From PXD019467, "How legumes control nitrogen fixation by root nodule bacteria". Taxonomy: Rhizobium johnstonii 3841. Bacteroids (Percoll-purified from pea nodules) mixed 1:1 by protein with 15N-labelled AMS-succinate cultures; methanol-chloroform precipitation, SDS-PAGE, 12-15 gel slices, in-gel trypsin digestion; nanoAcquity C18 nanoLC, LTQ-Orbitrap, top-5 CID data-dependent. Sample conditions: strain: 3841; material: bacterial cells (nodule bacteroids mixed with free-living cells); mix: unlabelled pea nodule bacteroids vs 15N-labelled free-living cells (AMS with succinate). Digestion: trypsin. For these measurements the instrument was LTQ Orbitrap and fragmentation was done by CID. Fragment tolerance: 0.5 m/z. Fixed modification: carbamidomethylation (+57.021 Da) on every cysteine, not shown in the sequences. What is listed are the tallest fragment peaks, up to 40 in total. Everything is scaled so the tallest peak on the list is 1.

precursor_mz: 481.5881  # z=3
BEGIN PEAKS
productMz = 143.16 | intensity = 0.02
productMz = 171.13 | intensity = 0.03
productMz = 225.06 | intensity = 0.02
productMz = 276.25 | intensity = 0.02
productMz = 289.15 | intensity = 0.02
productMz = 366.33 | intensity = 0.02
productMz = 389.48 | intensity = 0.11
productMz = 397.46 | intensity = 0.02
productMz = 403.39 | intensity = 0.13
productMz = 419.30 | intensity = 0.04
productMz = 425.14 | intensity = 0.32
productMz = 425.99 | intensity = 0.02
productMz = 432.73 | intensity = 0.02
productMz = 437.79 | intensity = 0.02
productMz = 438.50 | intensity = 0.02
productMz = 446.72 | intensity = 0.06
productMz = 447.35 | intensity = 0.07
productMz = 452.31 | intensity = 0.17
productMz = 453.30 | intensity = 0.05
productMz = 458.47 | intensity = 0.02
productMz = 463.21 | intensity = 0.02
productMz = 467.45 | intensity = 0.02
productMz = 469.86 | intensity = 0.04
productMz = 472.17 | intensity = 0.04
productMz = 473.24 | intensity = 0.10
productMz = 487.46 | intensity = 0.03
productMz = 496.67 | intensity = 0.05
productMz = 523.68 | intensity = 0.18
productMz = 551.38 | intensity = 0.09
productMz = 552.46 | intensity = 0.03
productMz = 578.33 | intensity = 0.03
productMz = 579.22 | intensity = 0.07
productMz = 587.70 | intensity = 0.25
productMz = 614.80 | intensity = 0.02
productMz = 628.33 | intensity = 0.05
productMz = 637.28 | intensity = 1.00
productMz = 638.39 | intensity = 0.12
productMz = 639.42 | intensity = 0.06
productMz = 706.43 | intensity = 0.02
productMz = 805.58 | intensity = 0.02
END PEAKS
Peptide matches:
  AVVQGHNVSVYNR (confidence 99%)
Modifications: none
Elemental formula: C62H99N21O19
Mass error: -0.1 ppm
Backbone bonds with an ion: 7 of 12
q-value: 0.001
Protein match: RNA binding protein (RL3032, Q1MEV4)
Protein's organism: Rhizobium johnstonii
Residues whose order the peaks leave open: A1-V2, G5-N7, Y11-R13
Explained peaks:
BEGIN PEAKS
productMz = 143.16 | intensity = 0.02 | annotation = none
productMz = 171.13 | intensity = 0.03 | annotation = b2
productMz = 225.06 | intensity = 0.02 | annotation = none
productMz = 276.25 | intensity = 0.02 | annotation = none
productMz = 289.15 | intensity = 0.02 | annotation = none
productMz = 366.33 | intensity = 0.02 | annotation = none
productMz = 389.48 | intensity = 0.11 | annotation = none
productMz = 397.46 | intensity = 0.02 | annotation = none
productMz = 403.39 | intensity = 0.13 | annotation = b8²⁺
productMz = 419.30 | intensity = 0.04 | annotation = none
productMz = 425.14 | intensity = 0.32 | annotation = y11³⁺
productMz = 425.99 | intensity = 0.02 | annotation = none
productMz = 432.73 | intensity = 0.02 | annotation = none
productMz = 437.79 | intensity = 0.02 | annotation = none
productMz = 438.50 | intensity = 0.02 | annotation = none
productMz = 446.72 | intensity = 0.06 | annotation = b9²⁺
productMz = 447.35 | intensity = 0.07 | annotation = none
productMz = 452.31 | intensity = 0.17 | annotation = y3
productMz = 453.30 | intensity = 0.05 | annotation = y3 isotope
productMz = 458.47 | intensity = 0.02 | annotation = none
productMz = 463.21 | intensity = 0.02 | annotation = none
productMz = 467.45 | intensity = 0.02 | annotation = none
productMz = 469.86 | intensity = 0.04 | annotation = none
productMz = 472.17 | intensity = 0.04 | annotation = none
productMz = 473.24 | intensity = 0.10 | annotation = none
productMz = 487.46 | intensity = 0.03 | annotation = none
productMz = 496.67 | intensity = 0.05 | annotation = none
productMz = 523.68 | intensity = 0.18 | annotation = y9²⁺
productMz = 551.38 | intensity = 0.09 | annotation = y4
productMz = 552.46 | intensity = 0.03 | annotation = y4 isotope
productMz = 578.33 | intensity = 0.03 | annotation = none
productMz = 579.22 | intensity = 0.07 | annotation = none
productMz = 587.70 | intensity = 0.25 | annotation = y10²⁺
productMz = 614.80 | intensity = 0.02 | annotation = none
productMz = 628.33 | intensity = 0.05 | annotation = none
productMz = 637.28 | intensity = 1.00 | annotation = y11²⁺
productMz = 638.39 | intensity = 0.12 | annotation = none
productMz = 639.42 | intensity = 0.06 | annotation = none
productMz = 706.43 | intensity = 0.02 | annotation = b7
productMz = 805.58 | intensity = 0.02 | annotation = b8
END PEAKS